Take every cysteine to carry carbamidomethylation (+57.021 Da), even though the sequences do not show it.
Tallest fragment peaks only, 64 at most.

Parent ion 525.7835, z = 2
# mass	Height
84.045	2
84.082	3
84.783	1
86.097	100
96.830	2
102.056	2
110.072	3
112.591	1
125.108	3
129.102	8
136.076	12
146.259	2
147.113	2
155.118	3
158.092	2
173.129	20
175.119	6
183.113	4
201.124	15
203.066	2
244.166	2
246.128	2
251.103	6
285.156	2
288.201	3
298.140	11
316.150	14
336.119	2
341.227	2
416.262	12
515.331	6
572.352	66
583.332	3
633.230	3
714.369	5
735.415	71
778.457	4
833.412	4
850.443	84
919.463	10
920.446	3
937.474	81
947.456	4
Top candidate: LSDYGVQLR [99%]
Elemental formula: C46H75N13O15
Monoisotopic mass: 1049.5506 Da
Backbone bonds with an ion: 8 of 8
Order not shown by the fragments: none
Marked peaks:
imm Q-17 84.045
imm L/I 86.097
imm Y 136.076
y1-17 158.092
a2 173.129
y1 175.119
b2-18 183.113
b2 201.124
int. SD 203.066
int. GVQ 285.156
y2 288.201
b3-18 298.140
b3 316.150
int. DYG 336.119
y3 416.262
y4 515.331
y5 572.352
y6 735.415
y7-17 833.412
y7 850.443
y8-18 919.463
y8-17 920.446
y8 937.474

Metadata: Sample: Salmonella enterica subsp. enterica serovar Typhimurium str. 14028S. Experimental condition: strain: 14028s (NCTC 12023); genotype: wild type; material: whole cell lysate; treatment: growth temperature 20 °C; medium: LB medium. Digestion of the proteins employed trypsin. The instrument used was Q Exactive.